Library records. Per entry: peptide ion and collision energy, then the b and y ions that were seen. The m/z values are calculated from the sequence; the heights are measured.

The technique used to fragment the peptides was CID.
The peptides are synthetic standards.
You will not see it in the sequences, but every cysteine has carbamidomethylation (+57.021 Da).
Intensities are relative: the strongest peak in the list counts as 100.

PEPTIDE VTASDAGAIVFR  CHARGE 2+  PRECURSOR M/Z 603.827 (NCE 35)
175.119 4 y1+
201.123 15 b2+
272.160 2 b3+
322.187 46 y2+
359.193 7 b4+
367.221 1 y7++
421.256 69 y3+
424.735 1 y8++
468.251 2 y9++
474.219 25 b5+
503.769 27 y10++
534.340 53 y4+
545.257 39 b6+
554.293 19 y11++
605.377 1 y5+
662.398 100 y6+
673.315 20 b8+
733.436 55 y7+
786.399 27 b9+
848.462 35 y8+
885.468 19 b10+
935.495 44 y9+
1006.532 75 y10+
1032.536 6 b11+
1107.579 4 y11+

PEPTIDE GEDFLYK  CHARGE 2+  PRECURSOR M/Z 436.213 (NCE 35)
147.113 4 y1+
187.071 31 b2+
285.668 1 y4++
302.098 7 b3+
310.176 18 y2+
343.181 1 y5++
407.703 2 y6++
423.260 8 y3+
449.167 2 b4+
562.251 10 b5+
570.329 13 y4+
685.356 100 y5+
725.314 9 b6+
814.398 1 y6+

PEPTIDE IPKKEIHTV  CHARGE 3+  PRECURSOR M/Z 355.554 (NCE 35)
110.071 1 imm H
118.086 1 y1+
211.144 1 b2+
219.134 3 y2+
234.171 1 b4++
235.142 1 y4++
298.692 1 b5++
299.663 1 y5++
339.239 1 b3+
356.193 1 y3+
363.711 1 y6++
423.763 7 b7++
427.758 5 y7++
467.334 16 b4+
469.277 1 y4+
474.287 5 b8++
476.285 100 y8++
596.377 1 b5+
598.320 1 y5+
709.461 1 b6+
726.414 1 y6+